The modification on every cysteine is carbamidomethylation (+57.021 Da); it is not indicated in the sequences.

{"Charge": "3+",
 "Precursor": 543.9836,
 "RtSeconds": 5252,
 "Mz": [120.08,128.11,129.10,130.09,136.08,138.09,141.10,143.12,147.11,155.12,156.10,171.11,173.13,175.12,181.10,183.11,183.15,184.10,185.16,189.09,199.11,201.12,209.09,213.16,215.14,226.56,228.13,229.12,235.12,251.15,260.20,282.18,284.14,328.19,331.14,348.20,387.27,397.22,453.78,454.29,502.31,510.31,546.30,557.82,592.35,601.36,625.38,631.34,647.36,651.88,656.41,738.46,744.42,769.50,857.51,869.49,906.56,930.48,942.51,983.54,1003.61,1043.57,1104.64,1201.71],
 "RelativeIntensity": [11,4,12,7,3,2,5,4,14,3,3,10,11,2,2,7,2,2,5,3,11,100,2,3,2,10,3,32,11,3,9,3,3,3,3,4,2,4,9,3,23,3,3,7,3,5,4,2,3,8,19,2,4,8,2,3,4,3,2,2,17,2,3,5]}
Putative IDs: {"DLVTPTPHLPWIIK": "high, 99%"}
Calculated monoisotopic mass: 1628.9290 Da | Bond coverage: 9 of 13 | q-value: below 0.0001 | Precursor neutral mass: 1628.929 Da | Termini: one end was not made by the enzyme | Order not fixed by the main ion series: D1-L2, P5-T6, P10-I12
Peak identities:
  129.10 y1-H2O
  130.09 y1-NH3
  147.11 y1
  171.11 int. TP-CO
  181.10 int. TP-H2O
  185.16 int. LV-CO
  199.11 int. TP
  201.12 a2
  213.16 int. LV
  229.12 b2
  235.12 int. PH
  251.15 int. HL
  260.20 y2
  284.14 int. PW
  328.19 b3
  348.20 int. PHL
  397.22 int. LPW
  453.78 y7^2
  502.31 y8^2
  510.31 int. LPWI
  546.30 int. PTPHL
  592.35 y10-H2O^2
  601.36 y10^2
  631.34 int. PHLPW
  651.88 y11^2
  656.41 y5
  744.42 int. PHLPWI
  769.50 y6
  906.56 y7
  1003.61 y8
  1201.71 y10

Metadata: The origin of the sample is Fervidobacterium pennivorans DSM 9078. Sample details: strain: DSM 9078; genome: CP003260. The sample was digested using trypsin. The peptides were measured on Orbitrap Exploris 480.